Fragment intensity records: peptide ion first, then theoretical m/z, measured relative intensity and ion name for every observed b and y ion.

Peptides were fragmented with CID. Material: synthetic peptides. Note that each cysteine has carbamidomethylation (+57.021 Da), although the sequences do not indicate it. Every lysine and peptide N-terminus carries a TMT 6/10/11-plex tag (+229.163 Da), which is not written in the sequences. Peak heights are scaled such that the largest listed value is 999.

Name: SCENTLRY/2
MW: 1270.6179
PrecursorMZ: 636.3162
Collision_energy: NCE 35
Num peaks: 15
317.202 70 b1
338.182 40 y2
398.203 20 y6^2
451.266 80 y3
477.233 90 b2
478.219 30 y7^2
545.779 999 b7^2
552.314 50 y4
606.275 470 b3
666.357 260 y5
720.318 180 b4
795.400 60 y6
821.366 360 b5
934.450 270 b6
955.430 110 y7

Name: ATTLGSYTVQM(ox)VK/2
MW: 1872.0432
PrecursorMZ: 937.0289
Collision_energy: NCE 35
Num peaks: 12
376.276 999 y1
402.255 333 b2
475.344 666 y2
503.303 666 b3
616.387 999 b4
673.408 666 b5
750.438 333 y4
760.440 666 b6
1024.551 666 b8
1123.620 333 b9
1251.678 666 b10
1257.671 666 y9

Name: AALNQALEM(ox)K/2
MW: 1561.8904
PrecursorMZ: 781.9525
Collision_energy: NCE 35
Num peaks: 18
301.207 390 b1
372.244 589 b2
376.276 649 y1
485.328 609 b3
523.311 519 y2
599.371 579 b4
652.354 300 y3
727.430 879 b5
765.438 390 y4
798.467 619 b6
836.475 420 y5
911.551 789 b7
964.534 200 y6
1040.594 999 b8
1078.576 639 y7
1187.629 310 b9
1191.661 220 y8
1262.698 430 y9